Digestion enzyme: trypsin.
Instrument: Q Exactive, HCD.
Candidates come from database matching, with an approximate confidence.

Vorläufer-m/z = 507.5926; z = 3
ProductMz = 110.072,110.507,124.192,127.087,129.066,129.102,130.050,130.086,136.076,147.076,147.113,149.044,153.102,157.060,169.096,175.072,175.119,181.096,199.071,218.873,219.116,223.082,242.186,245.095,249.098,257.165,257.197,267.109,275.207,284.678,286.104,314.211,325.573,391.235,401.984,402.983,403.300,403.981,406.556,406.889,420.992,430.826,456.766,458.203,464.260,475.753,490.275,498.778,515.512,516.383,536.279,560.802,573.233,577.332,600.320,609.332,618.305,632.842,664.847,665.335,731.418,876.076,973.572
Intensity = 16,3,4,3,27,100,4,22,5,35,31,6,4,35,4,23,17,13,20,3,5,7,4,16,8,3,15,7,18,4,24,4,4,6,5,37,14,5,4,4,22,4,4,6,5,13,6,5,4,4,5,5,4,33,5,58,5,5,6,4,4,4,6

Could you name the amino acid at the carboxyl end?
Lysine, symbol K.

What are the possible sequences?
SSEPM[+15.9949]NVDEIKKK (0.99)

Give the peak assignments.
  129.102 y1-H2O
  609.332 y10^2+
  157.060 b2-H2O
  147.076 a2
  577.332 y10-CH4SO^2+
  147.113 y1
  286.104 b3-H2O
  175.072 b2
  130.086 y1-NH3
  275.207 y2
  257.197 y2-H2O
  403.300 y3
  973.572 y8
  664.847 y11-H2O^2+
  458.203 internal-PM[+15.9949]NV
  600.320 y10-H2O^2+
  560.802 y9^2+
  406.889 y10^3+ M+1
  573.233 internal-PM[+15.9949]NVD
  665.335 y11-NH3^2+
  516.383 y4
  406.556 y10^3+
  314.211 y5-H2O^2+